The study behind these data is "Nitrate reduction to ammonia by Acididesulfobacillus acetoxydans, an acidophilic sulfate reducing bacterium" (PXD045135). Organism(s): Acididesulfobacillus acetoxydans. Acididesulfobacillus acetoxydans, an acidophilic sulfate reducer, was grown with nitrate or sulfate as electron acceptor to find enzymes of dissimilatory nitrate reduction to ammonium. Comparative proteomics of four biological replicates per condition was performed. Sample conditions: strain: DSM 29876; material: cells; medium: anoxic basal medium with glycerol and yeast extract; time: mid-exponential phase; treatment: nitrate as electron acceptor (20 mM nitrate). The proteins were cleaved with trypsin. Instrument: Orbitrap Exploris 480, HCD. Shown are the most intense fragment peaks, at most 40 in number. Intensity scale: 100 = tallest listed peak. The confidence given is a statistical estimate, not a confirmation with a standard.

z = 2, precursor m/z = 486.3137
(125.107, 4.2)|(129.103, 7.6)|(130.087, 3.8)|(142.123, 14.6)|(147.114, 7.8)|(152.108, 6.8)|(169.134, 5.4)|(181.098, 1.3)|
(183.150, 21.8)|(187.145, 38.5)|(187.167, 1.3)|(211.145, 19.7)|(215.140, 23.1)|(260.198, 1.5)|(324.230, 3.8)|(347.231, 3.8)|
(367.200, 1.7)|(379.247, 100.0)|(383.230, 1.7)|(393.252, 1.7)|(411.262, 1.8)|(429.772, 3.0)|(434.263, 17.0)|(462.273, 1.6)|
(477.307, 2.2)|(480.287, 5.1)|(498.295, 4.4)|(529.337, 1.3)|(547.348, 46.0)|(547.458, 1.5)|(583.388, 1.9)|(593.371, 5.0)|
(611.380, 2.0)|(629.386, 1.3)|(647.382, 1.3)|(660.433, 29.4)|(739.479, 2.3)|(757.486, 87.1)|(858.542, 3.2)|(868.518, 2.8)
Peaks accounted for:
m/z 129.103: y1-H2O
m/z 130.087: y1-NH3
m/z 147.114: y1
m/z 183.150: int(PL-CO)
m/z 187.145: a2
m/z 211.145: int(PL)
m/z 215.140: b2
m/z 260.198: y2
m/z 324.230: int(PLI)
m/z 347.231: y3
m/z 379.247: y7 2+
m/z 411.262: int(PLIS)
m/z 429.772: y8 2+
m/z 434.263: y4
m/z 477.307: precursor-H2O 2+
m/z 498.295: int(PLISS)
m/z 529.337: y5-H2O
m/z 547.348: y5
m/z 611.380: int(PLISSL)
m/z 660.433: y6
m/z 739.479: y7-H2O
m/z 757.486: y7
m/z 858.542: y8
First choice: LTPLISSLK (0.99)
Error: +6.7 ppm
Bond coverage: 8 of 8
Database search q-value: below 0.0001
Species: Acididesulfobacillus acetoxydans
Order not shown by the fragments: none